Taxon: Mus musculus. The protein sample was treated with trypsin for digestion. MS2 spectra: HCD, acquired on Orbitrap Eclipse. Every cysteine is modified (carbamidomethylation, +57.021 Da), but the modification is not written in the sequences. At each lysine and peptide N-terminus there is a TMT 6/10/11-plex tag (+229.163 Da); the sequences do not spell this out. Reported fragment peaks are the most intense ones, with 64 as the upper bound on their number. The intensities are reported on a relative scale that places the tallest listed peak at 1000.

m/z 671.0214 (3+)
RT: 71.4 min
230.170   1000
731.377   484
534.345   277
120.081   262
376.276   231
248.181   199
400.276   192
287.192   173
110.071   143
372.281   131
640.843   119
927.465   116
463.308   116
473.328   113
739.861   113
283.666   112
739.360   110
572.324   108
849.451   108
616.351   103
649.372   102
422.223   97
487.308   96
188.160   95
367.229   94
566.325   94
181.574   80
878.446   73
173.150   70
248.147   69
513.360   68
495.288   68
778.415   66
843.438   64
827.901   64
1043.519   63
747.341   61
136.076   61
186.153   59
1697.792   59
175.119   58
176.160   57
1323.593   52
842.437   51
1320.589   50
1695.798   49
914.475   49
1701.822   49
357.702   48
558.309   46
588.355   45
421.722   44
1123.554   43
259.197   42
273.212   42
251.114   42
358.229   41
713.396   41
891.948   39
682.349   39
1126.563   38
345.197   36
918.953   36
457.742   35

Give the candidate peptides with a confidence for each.
GLSEDFQRAEDASK
P(correct): 99%

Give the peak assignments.
intact tag 230.170; b5+ 731.377; y3+ 534.345; imm(F) 120.081; y1+ 376.276; b2+ 400.276; b1+ 287.192; a2+ 372.281; y9++ 640.843; y2+ 463.308; b11++ isotope 739.861; b11++ 739.360; y6+ 849.451; b4+ 616.351; y4+ 649.372; b3+ 487.308; b6+ 878.446; y5+ 778.415; y8-H2O++ 558.309; a4+ 588.355; a1+ 259.197

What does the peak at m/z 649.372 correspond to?
The identity of the m/z 649.372 peak is y4+: the last 4 residues (DASK), charge 1+.

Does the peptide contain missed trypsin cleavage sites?
1, located after R8.